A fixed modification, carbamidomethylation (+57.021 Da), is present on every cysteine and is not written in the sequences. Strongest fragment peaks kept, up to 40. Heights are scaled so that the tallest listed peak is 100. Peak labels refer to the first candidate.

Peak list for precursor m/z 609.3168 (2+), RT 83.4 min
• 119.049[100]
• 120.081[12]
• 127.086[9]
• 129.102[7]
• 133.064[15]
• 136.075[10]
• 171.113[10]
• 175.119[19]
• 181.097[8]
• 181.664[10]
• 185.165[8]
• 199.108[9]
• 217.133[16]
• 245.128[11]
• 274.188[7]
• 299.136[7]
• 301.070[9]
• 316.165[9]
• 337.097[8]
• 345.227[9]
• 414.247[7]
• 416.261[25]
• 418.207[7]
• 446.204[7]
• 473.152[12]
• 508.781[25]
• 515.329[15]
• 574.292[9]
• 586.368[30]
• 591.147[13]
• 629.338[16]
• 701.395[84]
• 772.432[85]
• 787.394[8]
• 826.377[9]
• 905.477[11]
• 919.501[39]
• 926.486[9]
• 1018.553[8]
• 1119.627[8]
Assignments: 175.119 is y1 +R, 274.188 is y2 +V, 345.227 is y3 +A, 416.261 is y4 +A, 515.329 is y5 +V, 586.368 is y6 +A, 701.395 is y7 +D, 772.432 is y8 +A, 919.501 is y9 +F, 508.781 is y10(2+) +P, 299.136 is b4, 446.204 is b5 +F, 418.207 is a5, 171.113 is int AV, 217.133 is int PF-28, 245.128 is int PF, 316.165 is int PFA, 120.081 is immonium F
Top candidate: SGGPFADAVAAVR
Estimated probability: 99%
Competing matches: none
Mods: none
Mass error: -0.8 ppm
Bonds covered: 10 of 12
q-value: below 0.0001
Protein: Serine/threonine-protein kinase PknA (pknA, P9WI83)
Protein positions: 263-275

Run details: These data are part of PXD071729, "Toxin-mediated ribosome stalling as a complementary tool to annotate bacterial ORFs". Source organism: Mycobacterium tuberculosis H37Rv. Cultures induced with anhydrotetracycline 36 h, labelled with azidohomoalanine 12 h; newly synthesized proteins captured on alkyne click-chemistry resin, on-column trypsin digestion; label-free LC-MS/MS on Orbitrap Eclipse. The enzyme used for digestion was trypsin. Instrument for these spectra: Orbitrap Eclipse.